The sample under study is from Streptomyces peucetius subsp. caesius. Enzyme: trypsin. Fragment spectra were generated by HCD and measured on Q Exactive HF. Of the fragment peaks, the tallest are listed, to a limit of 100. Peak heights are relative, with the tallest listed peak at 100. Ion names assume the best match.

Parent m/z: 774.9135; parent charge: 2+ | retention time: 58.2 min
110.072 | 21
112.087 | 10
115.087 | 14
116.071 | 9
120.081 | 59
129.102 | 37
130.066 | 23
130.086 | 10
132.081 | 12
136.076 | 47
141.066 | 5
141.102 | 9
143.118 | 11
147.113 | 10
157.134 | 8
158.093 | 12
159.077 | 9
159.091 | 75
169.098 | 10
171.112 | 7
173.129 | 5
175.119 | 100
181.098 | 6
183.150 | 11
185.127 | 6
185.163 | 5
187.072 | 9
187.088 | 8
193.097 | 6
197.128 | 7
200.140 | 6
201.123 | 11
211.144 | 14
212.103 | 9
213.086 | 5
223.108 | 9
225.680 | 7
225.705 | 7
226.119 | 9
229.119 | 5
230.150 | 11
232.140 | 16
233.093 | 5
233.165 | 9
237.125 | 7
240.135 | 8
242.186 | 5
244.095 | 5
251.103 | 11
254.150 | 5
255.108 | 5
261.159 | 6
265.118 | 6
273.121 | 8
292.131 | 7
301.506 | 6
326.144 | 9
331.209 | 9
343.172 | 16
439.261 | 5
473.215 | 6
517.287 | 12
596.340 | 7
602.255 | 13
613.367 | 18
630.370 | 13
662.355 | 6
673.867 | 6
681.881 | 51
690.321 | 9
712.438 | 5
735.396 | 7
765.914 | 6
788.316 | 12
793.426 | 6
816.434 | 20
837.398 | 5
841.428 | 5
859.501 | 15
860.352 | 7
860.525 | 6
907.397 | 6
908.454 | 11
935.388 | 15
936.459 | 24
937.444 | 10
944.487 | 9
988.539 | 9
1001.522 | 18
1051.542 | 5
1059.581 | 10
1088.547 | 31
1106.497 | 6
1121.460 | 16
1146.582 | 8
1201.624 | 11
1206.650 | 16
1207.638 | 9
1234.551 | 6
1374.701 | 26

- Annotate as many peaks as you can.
  175.119: y1 +R; 613.367: y5; 712.438: y6 +V; 859.501: y7 +F; 988.539: y8 +E; 1059.581: y9 +A; 1206.650: y10 +F; 681.881: y11^2 +R; 187.072: b2 +AD; 343.172: b3 +R; 690.321: b6 +FAE; 837.398: b7 +F; 936.459: b8 +V; 1146.582: b10 +PL; 1374.701: b12 +LD; 158.093: y1-17; 273.121: y2-17; 596.340: y5-17; 326.144: b3-17; 473.215: b4-17; 159.077: a2; 765.914: parent-18^2; 112.087: imm R-17; 120.081: imm F

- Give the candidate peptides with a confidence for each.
  ADRFAEFVPLLDR (confidence 99%)